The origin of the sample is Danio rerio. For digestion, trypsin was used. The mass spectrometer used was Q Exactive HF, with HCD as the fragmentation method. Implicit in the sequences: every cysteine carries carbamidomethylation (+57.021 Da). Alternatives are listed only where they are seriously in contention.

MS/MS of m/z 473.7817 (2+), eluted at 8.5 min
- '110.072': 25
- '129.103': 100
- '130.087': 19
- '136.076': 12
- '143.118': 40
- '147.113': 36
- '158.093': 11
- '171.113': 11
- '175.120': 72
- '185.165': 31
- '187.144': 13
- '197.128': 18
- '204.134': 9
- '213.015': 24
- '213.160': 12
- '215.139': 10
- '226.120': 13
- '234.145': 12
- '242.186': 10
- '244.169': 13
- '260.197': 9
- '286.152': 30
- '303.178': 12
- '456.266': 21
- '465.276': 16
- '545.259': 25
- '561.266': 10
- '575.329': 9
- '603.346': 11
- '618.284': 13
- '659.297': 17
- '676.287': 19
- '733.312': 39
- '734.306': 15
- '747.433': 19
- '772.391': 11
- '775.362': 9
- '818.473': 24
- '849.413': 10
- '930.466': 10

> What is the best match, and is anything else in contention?
KAESLIASK
Certainty: firm, 99%
Lower-ranked matches: none close

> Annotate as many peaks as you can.
- 129.10: y1-H2O
- 130.09: y1-NH3
- 147.11: y1
- 234.15: y2
- 465.28: precursor-NH3^2+
- 747.43: y7
- 818.47: y8

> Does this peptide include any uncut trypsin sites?
1, on the C-terminal side of K1.